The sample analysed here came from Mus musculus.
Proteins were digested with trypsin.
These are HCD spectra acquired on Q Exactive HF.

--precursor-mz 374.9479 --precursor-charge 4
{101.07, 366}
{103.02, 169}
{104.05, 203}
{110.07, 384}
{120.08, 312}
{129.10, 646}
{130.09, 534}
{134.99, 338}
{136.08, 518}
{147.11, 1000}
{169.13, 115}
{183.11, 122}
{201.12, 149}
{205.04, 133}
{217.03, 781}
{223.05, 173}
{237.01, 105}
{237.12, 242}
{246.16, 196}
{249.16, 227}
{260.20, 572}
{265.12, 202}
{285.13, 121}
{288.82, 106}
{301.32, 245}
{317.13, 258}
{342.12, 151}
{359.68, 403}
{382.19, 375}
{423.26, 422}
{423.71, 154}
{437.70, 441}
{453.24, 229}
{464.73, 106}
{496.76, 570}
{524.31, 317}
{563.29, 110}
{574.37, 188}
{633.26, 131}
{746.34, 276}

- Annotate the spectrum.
  y1 (147.11), y2 (260.20), y3 (423.26), y4 (524.31), b3 (342.12), b6 (633.26), b6++ (317.13), b7 (746.34), b8++ (437.70), y1-H2O (129.10), y1-NH3 (130.09), int. VT-H2O (183.11), int. VT (201.12), int. TY-CO (237.12), int. TY (265.12), imm(Q) (101.07), imm(M) (104.05), imm(H) (110.07), imm(Y) (136.08)

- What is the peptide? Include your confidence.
  M(ox)GHPHGLQVTYLK
ID confidence: 0.99

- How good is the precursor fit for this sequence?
  m/z (calc) = 374.9474; error = +1.3 ppm.

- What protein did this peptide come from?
  ArfGAP with dual PH domains 1 (Adap1, E9PY16), residues 189 to 201.

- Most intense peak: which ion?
  The annotation at m/z 147.11 is y1, which stands for the last residue (K), charge 1+.

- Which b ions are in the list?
  b3, b6, b7 and b8.